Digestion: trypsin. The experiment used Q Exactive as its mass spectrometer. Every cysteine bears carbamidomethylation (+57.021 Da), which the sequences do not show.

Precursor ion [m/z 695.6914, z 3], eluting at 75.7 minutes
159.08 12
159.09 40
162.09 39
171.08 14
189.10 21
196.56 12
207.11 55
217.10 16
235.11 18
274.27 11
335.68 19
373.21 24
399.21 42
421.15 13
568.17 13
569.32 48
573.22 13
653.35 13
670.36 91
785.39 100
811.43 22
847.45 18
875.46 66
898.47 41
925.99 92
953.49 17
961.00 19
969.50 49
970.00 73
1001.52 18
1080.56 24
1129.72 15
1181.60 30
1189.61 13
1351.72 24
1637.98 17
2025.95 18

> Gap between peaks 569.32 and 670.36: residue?
Between the peaks lies a gap of 101.04, matching threonine (T), for which the residue mass is 101.05.

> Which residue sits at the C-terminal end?
R, arginine.

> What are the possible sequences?
FSTGANRPGLWIDTGIHSR
P(correct): 0.99

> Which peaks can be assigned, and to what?
159.08 [internal TG], 159.09 [immonium W], 207.11 [a2+], 217.10 [b2-H2O+], 235.11 [b2+], 335.68 [y6++], 399.21 [y3+], 569.32 [y5+], 670.36 [y6+], 785.39 [y7+], 811.43 [y14++], 875.46 [y16++], 898.47 [y8+], 925.99 [y17++], 969.50 [y18++], 970.00 [y18++ M+1], 1001.52 [b10+], 1351.72 [y12+]

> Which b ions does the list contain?
b2 and b10.